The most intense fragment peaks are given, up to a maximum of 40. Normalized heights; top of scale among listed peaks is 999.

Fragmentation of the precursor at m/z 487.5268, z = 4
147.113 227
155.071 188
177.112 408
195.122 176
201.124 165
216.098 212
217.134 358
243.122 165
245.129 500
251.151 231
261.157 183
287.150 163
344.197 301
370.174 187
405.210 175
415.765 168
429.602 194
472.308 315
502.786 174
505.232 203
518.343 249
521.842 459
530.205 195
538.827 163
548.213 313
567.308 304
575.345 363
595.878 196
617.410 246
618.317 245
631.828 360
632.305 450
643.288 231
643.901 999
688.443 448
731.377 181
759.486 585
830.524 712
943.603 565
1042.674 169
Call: SQTAC(+57.02)LPFVLAAAVSRKK (0.99)
Chemical formula: C86H147N25O24S | Calculated monoisotopic mass: 1946.0772 Da | Precursor mass error: +0.5 ppm | Matched intensity: 63% | Source protein: Histone-lysine N-methyltransferase EHMT1 (EHMT1, Q9H9B1) | Location: 272-289 | Organism: Homo sapiens
Peaks accounted for: 643.901 [y12^2]; 830.524 [y8]; 759.486 [y7]; 943.603 [y9]; 245.129 [internal PF]; 521.842 [y10^2]; 688.443 [y6]; 217.134 [internal PF-28]; 472.308 [y9^2]; 548.213 [b5]; 344.197 [internal PFV]; 518.343 [y4]; 617.410 [y5]; 643.288 [b6-18]; 147.113 [y1]; 216.098 [b2]; 530.205 [b5-18]; 429.602 [y12^3]; 370.174 [b4-18]; 1042.674 [y10]; 415.765 [y8^2]

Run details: Species of origin: Homo sapiens. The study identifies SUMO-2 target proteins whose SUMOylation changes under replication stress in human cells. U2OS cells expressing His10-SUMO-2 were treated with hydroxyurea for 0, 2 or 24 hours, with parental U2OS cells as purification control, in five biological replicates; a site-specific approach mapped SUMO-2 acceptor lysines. Enzymatic digestion was performed using trypsin. The fragments were produced by HCD.